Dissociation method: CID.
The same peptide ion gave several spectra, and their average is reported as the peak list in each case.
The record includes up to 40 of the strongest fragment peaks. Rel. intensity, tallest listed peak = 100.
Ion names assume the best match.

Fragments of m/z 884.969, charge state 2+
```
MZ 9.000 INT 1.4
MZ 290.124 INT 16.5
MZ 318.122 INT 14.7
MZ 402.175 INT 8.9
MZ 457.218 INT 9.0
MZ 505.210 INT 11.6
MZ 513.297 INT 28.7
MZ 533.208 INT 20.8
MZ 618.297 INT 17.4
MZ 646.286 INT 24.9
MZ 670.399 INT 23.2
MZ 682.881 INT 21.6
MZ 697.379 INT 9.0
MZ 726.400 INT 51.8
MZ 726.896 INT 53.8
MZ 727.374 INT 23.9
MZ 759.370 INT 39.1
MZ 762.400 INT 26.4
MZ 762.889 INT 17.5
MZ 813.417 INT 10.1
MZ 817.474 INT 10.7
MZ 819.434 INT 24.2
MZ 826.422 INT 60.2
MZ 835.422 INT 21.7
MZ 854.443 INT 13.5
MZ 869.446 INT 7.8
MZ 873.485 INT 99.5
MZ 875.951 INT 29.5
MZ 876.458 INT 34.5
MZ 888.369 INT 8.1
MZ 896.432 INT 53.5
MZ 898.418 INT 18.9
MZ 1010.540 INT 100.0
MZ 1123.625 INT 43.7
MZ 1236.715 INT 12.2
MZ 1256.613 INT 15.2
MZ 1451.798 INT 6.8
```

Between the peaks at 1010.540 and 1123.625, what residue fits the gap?
A residue mass of 113.084, that of leucine or isoleucine (L/I), matches the observed gap of 113.085.

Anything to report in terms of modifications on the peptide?
No reportable modification.

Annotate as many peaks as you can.
y5 513.297, y8 +GFR 873.485, y9 +H 1010.540, y10 +L 1123.625, y11 +L 1236.715, y13(2+) +GA 682.881, y14 +S 1451.798, y14(2+) 726.400, y15(2+) +W 819.434, b2 +MW 318.122, b5 +SGA 533.208, b6 +L 646.286, b7 +L 759.370, b8 +H 896.432, b11 +GFR 1256.613, b14(2+) +PVA 762.400, b15(2+) +Q 826.422, a2 290.124, a5 505.210, a6 618.297, parent-H2O(2+) 875.951, parent-NH3(2+) 876.458, int(WSGA) 402.175, y14(2+) isotope 726.896, b14(2+) isotope 762.889

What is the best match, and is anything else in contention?
MWSGALLHGFRPVAQV (confidence 0.99)

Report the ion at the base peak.
What appears at m/z 1010.540 is y9, namely the last 9 residues (HGFRPVAQV), charge 1+.

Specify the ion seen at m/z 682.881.
The ion y13(2+) gives the peak at m/z 682.881; it corresponds to the last 13 residues (GALLHGFRPVAQV), charge 2+.

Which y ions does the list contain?
y5, y8, y9, y10, y11, y13, y14 and y15.